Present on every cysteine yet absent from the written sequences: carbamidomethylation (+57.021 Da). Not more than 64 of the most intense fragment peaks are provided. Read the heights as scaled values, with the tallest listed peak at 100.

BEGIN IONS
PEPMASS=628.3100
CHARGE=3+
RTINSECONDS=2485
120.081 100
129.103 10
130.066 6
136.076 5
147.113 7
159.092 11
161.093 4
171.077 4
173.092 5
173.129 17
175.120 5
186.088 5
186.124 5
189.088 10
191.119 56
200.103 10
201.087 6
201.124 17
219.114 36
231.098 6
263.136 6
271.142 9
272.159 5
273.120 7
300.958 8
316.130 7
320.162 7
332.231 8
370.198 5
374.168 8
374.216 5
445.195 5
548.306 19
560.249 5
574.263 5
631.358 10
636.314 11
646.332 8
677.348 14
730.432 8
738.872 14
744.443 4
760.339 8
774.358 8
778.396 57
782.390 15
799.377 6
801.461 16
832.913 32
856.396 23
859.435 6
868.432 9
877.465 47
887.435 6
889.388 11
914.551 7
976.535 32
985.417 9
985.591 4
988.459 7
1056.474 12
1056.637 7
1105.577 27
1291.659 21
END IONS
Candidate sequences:
1) FATSGQWEVVTESEGKK [good, 90%]
Modified residues: none | Chemical formula: C83H127N21O29 | Calculated monoisotopic mass: 1881.9109 Da | Mass error: -1.4 ppm | Bonds covered: 13 of 16 | Protein match: Flavin-containing monooxygenase 5 (FMO5, P49326) | Position in protein: 120-136 | Species: Homo sapiens | Observed mass: 1881.908 Da | Order not fixed by the main ion series: G5-Q6, S13-E14, G15-K16
What each peak is: 120.081: immonium F, 129.103: y1-H2O, 147.113: y1, 159.092: immonium W, 161.093: int. TS-CO, 171.077: int. TS-H2O, 173.092: int. AT, 173.129: int. VT-CO, 186.088: int. GQ, 186.124: int. GK, 189.088: int. TS, 191.119: a2, 201.124: int. VT, 219.114: b2, 231.098: int. TE, 273.120: int. SGQ, 316.130: int. WE, 320.162: b3, 332.231: y3, 374.168: int. TSGQ, 548.306: y5, 574.263: b6-H2O, 646.332: y11++, 677.348: y6, 738.872: y13++, 760.339: b7-H2O, 778.396: y7, 782.390: y14++, 832.913: y15++, 868.432: y16++, 877.465: y8, 889.388: b8-H2O, 976.535: y9, 988.459: b9-H2O, 1105.577: y10, 1291.659: y11

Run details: Species sampled: Homo sapiens. Peptides were fragmented with HCD.